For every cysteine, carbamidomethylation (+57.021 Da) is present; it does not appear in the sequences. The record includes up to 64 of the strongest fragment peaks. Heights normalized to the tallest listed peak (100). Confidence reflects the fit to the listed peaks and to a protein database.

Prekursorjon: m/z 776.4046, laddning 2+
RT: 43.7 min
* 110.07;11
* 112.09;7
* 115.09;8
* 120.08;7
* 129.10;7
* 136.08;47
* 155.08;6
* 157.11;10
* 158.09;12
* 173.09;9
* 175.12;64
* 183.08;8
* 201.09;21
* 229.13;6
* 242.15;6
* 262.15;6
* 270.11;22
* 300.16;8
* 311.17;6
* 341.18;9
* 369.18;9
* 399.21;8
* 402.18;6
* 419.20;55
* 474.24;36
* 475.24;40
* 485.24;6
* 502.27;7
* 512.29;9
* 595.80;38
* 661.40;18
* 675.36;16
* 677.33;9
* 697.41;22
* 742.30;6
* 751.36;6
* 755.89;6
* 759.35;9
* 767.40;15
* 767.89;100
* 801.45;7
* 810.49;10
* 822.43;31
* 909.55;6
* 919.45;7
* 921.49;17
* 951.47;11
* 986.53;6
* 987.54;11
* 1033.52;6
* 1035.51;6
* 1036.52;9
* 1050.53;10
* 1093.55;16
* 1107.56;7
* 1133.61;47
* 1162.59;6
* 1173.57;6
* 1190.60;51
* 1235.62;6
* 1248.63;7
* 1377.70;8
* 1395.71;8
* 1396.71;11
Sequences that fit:
1) RFDFGQSLVGQAAR, 0.99
Molecular formula: C68H106N22O20
Mass error: -0.5 ppm
Explained intensity: 46%
Bonds covered: 10 of 13
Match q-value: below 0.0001
From protein: Circadian input-output histidine kinase CikA (FRAAL6455, Q0RBV2)
Protein positions: 735-748
Protein's organism: Frankia alni
Neutral mass: 1550.795 Da
Order not shown by the fragments: G5-Q6, S7-L8
Peak annotations:
112.09	R-NH3 immonium
120.08	F immonium
157.11	y1-H2O
158.09	y1-NH3
175.12	y1
229.13	y2-NH3
300.16	y3-NH3
402.18	b3-NH3
419.20	b3
485.24	y5-NH3
502.27	y5
697.41	y7-NH3
751.36	b6
767.40	precursor-H2O 2+
767.89	precursor-NH3 2+
801.45	y8
951.47	b8
986.53	y10
1033.52	b9-NH3
1050.53	b9
1107.56	b10
1133.61	y11
1235.62	b11
1248.63	y12
1377.70	b13
1395.71	y13
1396.71	y13 13C

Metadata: Species sampled: Frankia alni ACN14a. Peptides were produced with trypsin as the protease. Acquisition instrument: Q Exactive.